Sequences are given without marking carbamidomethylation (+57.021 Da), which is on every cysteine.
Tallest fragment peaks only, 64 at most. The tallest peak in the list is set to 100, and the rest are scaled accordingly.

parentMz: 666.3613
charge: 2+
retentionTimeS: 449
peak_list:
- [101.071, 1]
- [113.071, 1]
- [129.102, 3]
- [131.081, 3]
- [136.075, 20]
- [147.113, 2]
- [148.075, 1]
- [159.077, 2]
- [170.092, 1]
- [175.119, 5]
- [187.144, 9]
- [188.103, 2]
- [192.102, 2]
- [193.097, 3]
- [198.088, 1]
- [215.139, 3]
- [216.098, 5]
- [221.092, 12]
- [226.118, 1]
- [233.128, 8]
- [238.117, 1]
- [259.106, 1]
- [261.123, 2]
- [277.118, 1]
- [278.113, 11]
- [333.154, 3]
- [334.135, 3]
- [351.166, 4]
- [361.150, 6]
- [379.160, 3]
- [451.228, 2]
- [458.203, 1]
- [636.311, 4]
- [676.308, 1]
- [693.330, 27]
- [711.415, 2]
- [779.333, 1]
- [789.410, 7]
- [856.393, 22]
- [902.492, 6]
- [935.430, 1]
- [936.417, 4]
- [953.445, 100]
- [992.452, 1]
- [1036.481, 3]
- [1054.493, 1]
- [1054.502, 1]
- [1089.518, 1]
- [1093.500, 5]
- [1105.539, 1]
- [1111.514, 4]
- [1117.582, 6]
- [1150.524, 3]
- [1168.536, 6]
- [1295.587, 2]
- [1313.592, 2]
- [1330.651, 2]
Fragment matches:
ion	m/z
y1	147.113
y7	789.410
y8	902.492
y10	1117.582
b2	215.139
y1-H2O	129.102
a2	187.144
Imm-Q	101.071
Rank 1: TLSQLSQQEGIK
Posterior probability: 0.90
Mods: none | Monoisotopic mass: 1330.7092 Da | Mass error: -0.9 ppm | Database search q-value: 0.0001 | Precursor neutral mass: 1330.708 Da

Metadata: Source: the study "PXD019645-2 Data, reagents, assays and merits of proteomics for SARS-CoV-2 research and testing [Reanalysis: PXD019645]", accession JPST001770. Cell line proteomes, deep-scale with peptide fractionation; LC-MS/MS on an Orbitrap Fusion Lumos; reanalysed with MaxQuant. Proteins were cut into peptides with trypsin. MS instrument: Orbitrap Fusion Lumos.